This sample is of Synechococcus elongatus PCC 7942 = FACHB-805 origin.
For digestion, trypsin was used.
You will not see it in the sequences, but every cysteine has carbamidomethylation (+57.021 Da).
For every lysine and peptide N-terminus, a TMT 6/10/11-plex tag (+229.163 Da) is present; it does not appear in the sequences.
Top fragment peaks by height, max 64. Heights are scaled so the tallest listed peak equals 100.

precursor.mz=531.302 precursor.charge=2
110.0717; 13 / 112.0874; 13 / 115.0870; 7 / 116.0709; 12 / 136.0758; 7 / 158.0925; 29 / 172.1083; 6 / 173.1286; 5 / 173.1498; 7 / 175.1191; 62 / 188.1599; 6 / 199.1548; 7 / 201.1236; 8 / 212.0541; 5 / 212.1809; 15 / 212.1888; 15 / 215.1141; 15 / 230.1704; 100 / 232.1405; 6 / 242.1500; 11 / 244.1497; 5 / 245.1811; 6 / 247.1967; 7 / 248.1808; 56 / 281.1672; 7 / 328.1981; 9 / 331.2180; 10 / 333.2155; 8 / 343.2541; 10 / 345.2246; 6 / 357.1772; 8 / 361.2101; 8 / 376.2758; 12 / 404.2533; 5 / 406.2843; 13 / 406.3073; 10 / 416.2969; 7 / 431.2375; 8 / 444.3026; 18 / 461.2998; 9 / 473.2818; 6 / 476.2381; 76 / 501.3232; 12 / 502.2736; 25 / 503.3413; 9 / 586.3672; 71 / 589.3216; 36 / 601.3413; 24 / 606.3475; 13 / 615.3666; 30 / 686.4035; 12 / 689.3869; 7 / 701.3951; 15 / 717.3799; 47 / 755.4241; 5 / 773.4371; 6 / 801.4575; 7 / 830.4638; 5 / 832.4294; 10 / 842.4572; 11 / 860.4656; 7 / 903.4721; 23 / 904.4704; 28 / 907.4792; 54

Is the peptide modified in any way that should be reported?
No modifications to list.

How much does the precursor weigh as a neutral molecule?
1060.589 Da, from (m/z − 1.00728) × 2.

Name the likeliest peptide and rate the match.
{"MDIQLGR": "99%"}

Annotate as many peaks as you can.
175.1191 (y1 +R) | 232.1405 (y2 +G) | 345.2246 (y3 +L) | 473.2818 (y4 +Q) | 586.3672 (y5 +I) | 701.3951 (y6 +D) | 361.2101 (b1 +M) | 476.2381 (b2 +D) | 589.3216 (b3 +I) | 717.3799 (b4 +Q) | 830.4638 (b5 +L) | 158.0925 (y1-NH3) | 215.1141 (y2-NH3) | 328.1981 (y3-NH3) | 333.2155 (a1) | 689.3869 (a4) | 357.1772 (int. DIQ) | 112.0874 (immonium R-NH3) | 230.1704 (tag ion)

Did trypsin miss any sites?
No missed cleavages.

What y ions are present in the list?
y1, y2, y3, y4, y5 and y6.